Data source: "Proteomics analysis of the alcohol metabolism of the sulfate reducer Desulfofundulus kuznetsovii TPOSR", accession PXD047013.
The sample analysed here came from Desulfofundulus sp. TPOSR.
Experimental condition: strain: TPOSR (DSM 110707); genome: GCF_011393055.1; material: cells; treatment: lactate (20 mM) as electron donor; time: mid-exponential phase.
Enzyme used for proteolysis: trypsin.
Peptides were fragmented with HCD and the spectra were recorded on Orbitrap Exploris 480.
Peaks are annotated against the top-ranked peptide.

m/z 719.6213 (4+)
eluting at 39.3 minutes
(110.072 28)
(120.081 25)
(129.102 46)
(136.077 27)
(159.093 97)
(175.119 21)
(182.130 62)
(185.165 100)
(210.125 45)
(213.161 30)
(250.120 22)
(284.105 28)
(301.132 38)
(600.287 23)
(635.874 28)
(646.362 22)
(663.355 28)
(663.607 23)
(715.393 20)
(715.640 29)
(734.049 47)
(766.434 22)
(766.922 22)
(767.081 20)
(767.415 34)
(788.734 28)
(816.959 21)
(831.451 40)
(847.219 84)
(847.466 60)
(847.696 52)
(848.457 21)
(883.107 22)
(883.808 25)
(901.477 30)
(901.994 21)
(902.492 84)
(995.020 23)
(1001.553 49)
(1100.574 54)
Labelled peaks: y1 +R (175.119), y3++ +FP (210.125), y5 +LN (646.362), y7 +GQ (831.451), y8 +A (902.492), y9 +V (1001.553), y16++ (901.477), y17+++ +W (663.355), y19++ +PD (1100.574), y19+++ (734.049), b2 +VL (213.161), a2 (185.165), internal-WN (301.132), H immonium (110.072), F immonium (120.081), Y immonium (136.077), W immonium (159.093)
Putative peptide: VLWNYPDWHVELGHQVAGQLNFPR
Conf.: 0.90
Formula: C135H191N37O34 | Precursor mass error: +7.2 ppm | Bond coverage: 10 of 23 | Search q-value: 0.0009 | Protein: N-methylhydantoinase A/oxoprolinase/acetone carboxylase, beta subunit (SAMN02745219_00450, A0A1M6BMS4) | Location: 155-178 | Observed mass: 2874.456 Da